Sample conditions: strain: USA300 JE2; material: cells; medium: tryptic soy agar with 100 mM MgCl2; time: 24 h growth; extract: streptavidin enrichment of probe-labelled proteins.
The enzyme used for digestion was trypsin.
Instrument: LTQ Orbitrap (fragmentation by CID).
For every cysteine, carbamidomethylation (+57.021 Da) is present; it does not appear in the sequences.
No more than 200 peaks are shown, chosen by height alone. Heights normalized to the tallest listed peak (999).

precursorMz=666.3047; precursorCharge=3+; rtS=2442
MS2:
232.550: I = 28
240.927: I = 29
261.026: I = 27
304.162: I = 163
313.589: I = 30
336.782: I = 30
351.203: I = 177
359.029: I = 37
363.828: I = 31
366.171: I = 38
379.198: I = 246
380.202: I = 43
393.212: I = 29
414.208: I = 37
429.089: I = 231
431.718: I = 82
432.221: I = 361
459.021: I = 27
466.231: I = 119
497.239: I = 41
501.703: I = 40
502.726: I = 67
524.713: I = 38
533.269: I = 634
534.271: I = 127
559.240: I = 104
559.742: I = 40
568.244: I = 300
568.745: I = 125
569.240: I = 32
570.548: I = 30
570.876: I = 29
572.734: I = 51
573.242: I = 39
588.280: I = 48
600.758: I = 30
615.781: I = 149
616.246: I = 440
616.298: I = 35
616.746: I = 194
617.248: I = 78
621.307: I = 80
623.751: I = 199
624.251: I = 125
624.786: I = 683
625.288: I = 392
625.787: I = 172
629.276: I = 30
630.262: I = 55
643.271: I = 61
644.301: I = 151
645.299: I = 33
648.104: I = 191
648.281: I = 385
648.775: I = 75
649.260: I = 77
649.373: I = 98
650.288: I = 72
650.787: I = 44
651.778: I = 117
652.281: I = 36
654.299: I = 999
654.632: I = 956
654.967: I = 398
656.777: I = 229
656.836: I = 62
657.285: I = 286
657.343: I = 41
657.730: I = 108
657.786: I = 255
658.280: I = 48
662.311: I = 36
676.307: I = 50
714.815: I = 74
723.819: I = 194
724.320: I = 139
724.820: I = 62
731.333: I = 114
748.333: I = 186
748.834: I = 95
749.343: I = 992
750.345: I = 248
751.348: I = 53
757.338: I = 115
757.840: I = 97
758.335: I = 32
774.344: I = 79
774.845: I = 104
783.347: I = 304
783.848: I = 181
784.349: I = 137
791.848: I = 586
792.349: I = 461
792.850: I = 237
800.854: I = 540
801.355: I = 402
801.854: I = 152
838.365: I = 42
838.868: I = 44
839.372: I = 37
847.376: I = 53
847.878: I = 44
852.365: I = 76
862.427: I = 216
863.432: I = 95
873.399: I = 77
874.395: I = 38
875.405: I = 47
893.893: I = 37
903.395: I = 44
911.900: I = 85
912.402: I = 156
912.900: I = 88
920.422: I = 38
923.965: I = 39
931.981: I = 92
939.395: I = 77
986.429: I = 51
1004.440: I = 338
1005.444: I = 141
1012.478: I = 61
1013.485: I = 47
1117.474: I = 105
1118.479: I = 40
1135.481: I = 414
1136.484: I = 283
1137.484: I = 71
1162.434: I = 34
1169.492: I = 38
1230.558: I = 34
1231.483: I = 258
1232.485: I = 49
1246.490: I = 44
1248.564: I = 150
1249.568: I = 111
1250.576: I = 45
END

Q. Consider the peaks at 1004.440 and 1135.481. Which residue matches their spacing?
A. The residue mass of methionine (M) is 131.040, which matches the gap of 131.041.

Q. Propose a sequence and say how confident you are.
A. EPGISPYEMMLSETQER (99%)

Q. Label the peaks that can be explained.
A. y2 +ER 304.162, y3 +Q 432.221, y4 +T 533.269, y5 +E 662.311, y6 +S 749.343, y7 +L 862.427, y7(2+) 431.718, y8(2+) +M 497.239, y12(2+) 757.338, y13(2+) +S 800.854, b8 873.399, b9 +M 1004.440, b10 +M 1135.481, b11 +L 1248.564, y3-H2O 414.208, y5-H2O 644.301, y6-H2O 731.333, y6-H2O(2+) 366.171, y12-H2O(2+) 748.333, y13-H2O(2+) 791.848, b4-H2O 379.198, b5-H2O 466.231, b9-H2O 986.429, b10-H2O 1117.474, b11-H2O 1230.558, b4-H2O+i 380.202, y4+i 534.271, y5-H2O+i 645.299, y12-H2O(2+)+i 748.834, y6+i 750.345, y6+2i 751.348, y12(2+)+i 757.840, y12(2+)+2i 758.335, y13-H2O(2+)+i 792.349, y13-H2O(2+)+2i 792.850, y13(2+)+i 801.355, y13(2+)+2i 801.854, y7+i 863.432, b8+i 874.395, b9+i 1005.444, b10-H2O+i 1118.479, b10+i 1136.484, b10+2i 1137.484, b11+i 1249.568, b11+2i 1250.576

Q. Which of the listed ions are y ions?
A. y2, y3, y4, y5, y6, y7, y8, y12 and y13.